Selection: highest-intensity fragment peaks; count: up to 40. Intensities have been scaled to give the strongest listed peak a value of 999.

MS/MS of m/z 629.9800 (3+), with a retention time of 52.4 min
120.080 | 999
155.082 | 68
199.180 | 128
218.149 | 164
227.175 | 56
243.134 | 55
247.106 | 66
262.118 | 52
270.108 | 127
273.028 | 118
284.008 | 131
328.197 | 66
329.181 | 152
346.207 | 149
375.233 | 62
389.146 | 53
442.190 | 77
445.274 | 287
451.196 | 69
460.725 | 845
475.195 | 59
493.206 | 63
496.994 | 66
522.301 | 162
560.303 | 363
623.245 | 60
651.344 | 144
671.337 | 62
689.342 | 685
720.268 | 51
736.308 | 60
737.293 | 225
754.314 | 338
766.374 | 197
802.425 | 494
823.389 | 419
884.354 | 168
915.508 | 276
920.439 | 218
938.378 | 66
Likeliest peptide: QYNSFNFALLEDVQAK as its M+1 isotope
Confidence: highly likely, 90%
Elemental formula: C86H127N21O27 | Monoisotopic mass: 1885.9210 Da | Bond coverage: 9 of 15 | Species: Homo sapiens
Matched peaks: 120.080 immonium F, 199.180 int. LL-28, 218.149 y2, 227.175 int. LL, 243.134 int. LE, 262.118 int. FN, 328.197 y3-18, 329.181 y3-17, 346.207 y3, 389.146 b3-17, 445.274 y4, 475.195 b4-18, 493.206 b4, 560.303 y5, 623.245 b5-17, 671.337 y6-18, 689.342 y6, 736.308 b6-18, 737.293 b6-17, 754.314 b6, 802.425 y7, 884.354 b7-17, 915.508 y8

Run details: Sample source (organism): Homo sapiens. For digestion, trypsin was used. Frag. method: HCD.